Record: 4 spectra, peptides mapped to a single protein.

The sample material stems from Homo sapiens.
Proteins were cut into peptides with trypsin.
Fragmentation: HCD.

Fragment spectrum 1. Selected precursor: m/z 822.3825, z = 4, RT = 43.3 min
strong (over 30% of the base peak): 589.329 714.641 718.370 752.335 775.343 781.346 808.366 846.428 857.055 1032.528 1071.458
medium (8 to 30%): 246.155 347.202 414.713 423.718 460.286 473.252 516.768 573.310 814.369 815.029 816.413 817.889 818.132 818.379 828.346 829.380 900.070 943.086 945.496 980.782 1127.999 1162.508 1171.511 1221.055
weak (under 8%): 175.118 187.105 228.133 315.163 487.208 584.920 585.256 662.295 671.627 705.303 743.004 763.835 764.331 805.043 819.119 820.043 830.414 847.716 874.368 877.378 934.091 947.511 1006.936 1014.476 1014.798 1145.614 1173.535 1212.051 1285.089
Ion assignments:
ion	m/z
y1 +R	175.118
y2 +A	246.155
y3 +T	347.202
y4 +I	460.286
y5 +E	589.329
y6 +E	718.370
y7 +Q	846.428
y7^2	423.718
y8 +V	945.496
y8^2	473.252
y9 +S	1032.528
y9^2	516.768
y10 +I	1145.614
y10^2	573.310
y14^2	816.413
b8	874.368
b13^2	763.835
b14^2 +E	828.346
b15^3 +P	584.920
b17^2 +PY	1006.936
b17^3	671.627
b18^2 +E	1071.458
b18^3	714.641
b19^2 +I	1127.999
b19^3	752.335
b20^2 +S	1171.511
b20^3	781.346
b21^2 +V	1221.055
b21^3	814.369
b22^2 +Q	1285.089
b22^3	857.055
b23^3 +E	900.070
b24^3 +E	943.086
b25^3 +I	980.782
y7-H2O^2	414.713
b20-H2O^2	1162.508
b21-H2O^2	1212.051
precursor-H2O^4	817.889
precursor-NH3^4	818.132
SV internal	187.105
VQ internal	228.133
SVQ internal	315.163
b15^3 13C	585.256
b13^2 13C	764.331
precursor-NH3^4 13C	818.379
Leading candidate: SFDHSGKDTEREHEPPYEISVQEEITAR [0.99]

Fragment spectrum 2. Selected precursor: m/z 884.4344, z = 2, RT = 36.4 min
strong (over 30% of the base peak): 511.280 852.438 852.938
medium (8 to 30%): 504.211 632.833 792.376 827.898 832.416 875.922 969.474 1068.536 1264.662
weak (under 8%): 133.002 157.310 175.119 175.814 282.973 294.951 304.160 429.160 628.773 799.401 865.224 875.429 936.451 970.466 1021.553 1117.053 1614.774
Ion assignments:
ion	m/z
y1 +R	175.119
y2 +E	304.160
y7	832.416
y8 +H	969.474
y9 +V	1068.536
y11 +PV	1264.662
y11^2	632.833
y14^2 +GM(ox)D	792.376
y15^2 +A	827.898
b5	504.211
b8 +PVV	799.401
b9 +H	936.451
precursor-CH4SO^2	852.438
precursor-H2O^2	875.429
precursor-NH3^2	875.922
precursor-CH4SO^2 13C	852.938
Leading candidate: IAGM(ox)DPVVHSALQEER [0.99]

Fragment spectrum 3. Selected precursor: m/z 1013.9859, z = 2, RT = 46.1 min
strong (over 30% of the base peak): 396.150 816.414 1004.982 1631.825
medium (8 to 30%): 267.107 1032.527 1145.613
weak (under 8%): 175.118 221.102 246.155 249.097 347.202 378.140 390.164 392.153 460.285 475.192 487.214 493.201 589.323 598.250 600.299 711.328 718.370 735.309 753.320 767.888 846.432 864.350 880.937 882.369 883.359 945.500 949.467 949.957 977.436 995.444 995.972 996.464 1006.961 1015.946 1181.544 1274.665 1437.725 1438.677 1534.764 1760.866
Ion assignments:
ion	m/z
y1 +R	175.118
y2 +A	246.155
y3 +T	347.202
y4 +I	460.285
y5 +E	589.323
y6 +E	718.370
y7 +Q	846.432
y8 +V	945.500
y9 +S	1032.527
y10 +I	1145.613
y11 +E	1274.665
y12 +Y	1437.725
y13 +P	1534.764
y13^2	767.888
y14 +P	1631.825
y14^2	816.414
y15 +E	1760.866
y15^2	880.937
y16^2 +H	949.467
b2 +EH	267.107
b3 +E	396.150
b4 +P	493.201
b6 +PY	753.320
b7 +E	882.369
b8 +I	995.444
b10 +SV	1181.544
b2-H2O	249.097
b3-H2O	378.140
b4-H2O	475.192
b6-H2O	735.309
b7-H2O	864.350
b8-H2O	977.436
precursor-H2O^2	1004.982
PYE internal	390.164
EPPY internal	487.214
PPYEI internal	600.299
Leading candidate: EHEPPYEISVQEEITAR [0.99]

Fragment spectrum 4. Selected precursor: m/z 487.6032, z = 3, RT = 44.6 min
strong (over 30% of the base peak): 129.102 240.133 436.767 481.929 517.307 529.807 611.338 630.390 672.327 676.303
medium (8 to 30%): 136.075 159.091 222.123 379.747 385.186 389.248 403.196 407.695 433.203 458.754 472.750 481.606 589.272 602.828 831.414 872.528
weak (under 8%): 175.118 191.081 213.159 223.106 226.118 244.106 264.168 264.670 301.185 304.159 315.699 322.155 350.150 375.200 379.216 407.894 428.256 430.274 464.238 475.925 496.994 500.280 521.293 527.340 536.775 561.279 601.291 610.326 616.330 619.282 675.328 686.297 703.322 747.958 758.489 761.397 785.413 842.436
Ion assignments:
ion	m/z
y1 +R	175.118
y3 +TL	389.248
y4 +Q	517.307
y5 +L	630.390
y5^2	315.699
y6 +K	758.489
y6^2	379.747
y7 +N	872.528
y7^2	436.767
y8^2 +W	529.807
y9^2 +Y	611.338
y9^3	407.894
b2 +(pyro)-QK	240.133
b3 +Y	403.196
b4 +W	589.272
b5 +N	703.322
b6 +K	831.414
b7^2 +L	472.750
b8^2 +Q	536.775
y4-NH3	500.280
y7-NH3^2	428.256
y8-NH3^2	521.293
y9-NH3^2	602.828
b2-H2O	222.123
b2-NH3	223.106
b3-H2O	385.186
b5-NH3	686.297
b6-NH3^2	407.695
b7-NH3^2	464.238
a3	375.200
a4	561.279
precursor-NH3^3	481.929
YW-CO internal	322.155
YW internal	350.150
Imm-Y	136.075
Imm-W	159.091
Leading candidate: (pyro)-QKYWNKLQTLR [0.99]

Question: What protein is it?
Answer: 4'-phosphopantetheine phosphatase (PANK4, Q9NVE7).

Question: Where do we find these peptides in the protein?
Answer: SFDHSGKDTEREHEPPYEISVQEEITAR (63-90), EHEPPYEISVQEEITAR (74-90), QKYWNKLQTLR (482-492), IAGMDPVVHSALQEER (672-687).

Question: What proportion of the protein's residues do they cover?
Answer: Of the 773 residues in the protein, the peptides cover 55, or 7%.